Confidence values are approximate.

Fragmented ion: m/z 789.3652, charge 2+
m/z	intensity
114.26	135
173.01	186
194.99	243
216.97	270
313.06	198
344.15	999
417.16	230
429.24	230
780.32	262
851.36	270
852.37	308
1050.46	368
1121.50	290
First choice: LDDIAAQATNM[Oxidation]DQR
Conf.: high, 90%
Not ruled out: none close
Formula: C62H104N20O26S | Intensity explained: 55% | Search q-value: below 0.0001 | From protein: Mitochondrial chaperonin (HSP60, B5YLQ5) | Location: 427-440 | Observed mass: 1576.716 Da | Order not shown by the fragments: L1-D3, A6-Q7, T9-R14
Fragment assignments:
- 780.32: y6
- 851.36: y7
- 1050.46: y9
- 1121.50: y10
- 344.15: b3

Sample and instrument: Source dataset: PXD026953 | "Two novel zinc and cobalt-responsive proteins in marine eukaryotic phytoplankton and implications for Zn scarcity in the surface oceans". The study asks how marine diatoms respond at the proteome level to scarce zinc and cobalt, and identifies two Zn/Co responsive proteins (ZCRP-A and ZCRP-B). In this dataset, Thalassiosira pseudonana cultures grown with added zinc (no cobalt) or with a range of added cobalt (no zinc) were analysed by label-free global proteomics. Conditions of this sample: organism: Thalassiosira pseudonana; strain: CCMP1335; material: whole cells; treatment: zinc added (no cobalt); time: log phase; medium: EDTA-buffered trace metal seawater medium. The enzyme used for digestion was trypsin. The mass spectrometer was Q Exactive.